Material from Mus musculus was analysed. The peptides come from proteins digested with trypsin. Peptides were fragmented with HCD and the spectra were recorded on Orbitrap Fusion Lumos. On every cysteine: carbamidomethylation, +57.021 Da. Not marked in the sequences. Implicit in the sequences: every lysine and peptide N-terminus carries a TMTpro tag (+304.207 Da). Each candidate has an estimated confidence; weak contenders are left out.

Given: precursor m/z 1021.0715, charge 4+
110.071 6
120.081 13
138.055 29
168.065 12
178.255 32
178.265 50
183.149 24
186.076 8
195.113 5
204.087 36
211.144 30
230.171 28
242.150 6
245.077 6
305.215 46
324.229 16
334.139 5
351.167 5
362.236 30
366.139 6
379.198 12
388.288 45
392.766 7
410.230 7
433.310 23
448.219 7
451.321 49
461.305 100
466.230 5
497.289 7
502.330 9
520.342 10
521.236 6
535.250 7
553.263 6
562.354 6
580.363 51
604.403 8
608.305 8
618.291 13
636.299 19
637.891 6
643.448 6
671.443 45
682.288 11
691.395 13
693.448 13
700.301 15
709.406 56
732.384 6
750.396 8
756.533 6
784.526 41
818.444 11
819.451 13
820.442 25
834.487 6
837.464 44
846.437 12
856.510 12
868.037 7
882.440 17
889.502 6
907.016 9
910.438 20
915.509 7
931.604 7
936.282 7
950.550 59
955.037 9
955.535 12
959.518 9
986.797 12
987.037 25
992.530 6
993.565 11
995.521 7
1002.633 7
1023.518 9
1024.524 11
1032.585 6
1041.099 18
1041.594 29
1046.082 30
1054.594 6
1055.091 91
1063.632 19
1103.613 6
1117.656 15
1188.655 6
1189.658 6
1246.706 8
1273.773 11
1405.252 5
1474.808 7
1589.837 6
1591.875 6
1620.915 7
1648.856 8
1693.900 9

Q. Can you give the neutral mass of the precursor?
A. 4080.257 Da, which is the difference m/z − 1.00728 multiplied by 4.

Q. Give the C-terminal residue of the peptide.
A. Lysine, symbol K.

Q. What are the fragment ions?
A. 451.32 [y1], 580.36 [y2], 709.41 [y3], 837.46 [y4], 950.55 [y5], 1063.63 [y6], 1273.77 [y8], 987.04 [y15^2+], 362.24 [b1], 461.31 [b2], 671.44 [b4], 784.53 [b5], 1002.63 [b7], 1117.66 [b8], 1246.71 [b9], 1474.81 [b11], 1589.84 [b12], 1055.09 [b14^2+], 1103.61 [b15^2+], 562.35 [y2-18], 691.40 [y3-18], 819.45 [y4-18], 820.44 [y4-17], 410.23 [y4-18^2+], 955.04 [y15-64^2+], 1046.08 [b14-18^2+], 433.31 [a2], 643.45 [a4], 756.53 [a5], 183.15 [internal PI-28], 195.11 [internal PP], 211.14 [internal PI], 242.15 [internal LQ], 245.08 [internal DE], 324.23 [internal PII], 334.14 [internal FAD], 379.20 [internal PPPS], 466.23 [internal PPPSS], 502.33 [internal SK-18], 520.34 [internal SK], 553.26 [internal PPPSSS], 750.40 [internal DDSK], 120.08 [F immonium], 305.22 [whole tag], 955.54 [y15-64^2+ iso1]

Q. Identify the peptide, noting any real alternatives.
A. GVPIIFADELDDSKPPPSSSM[Oxidation]PLILQEEK, 90%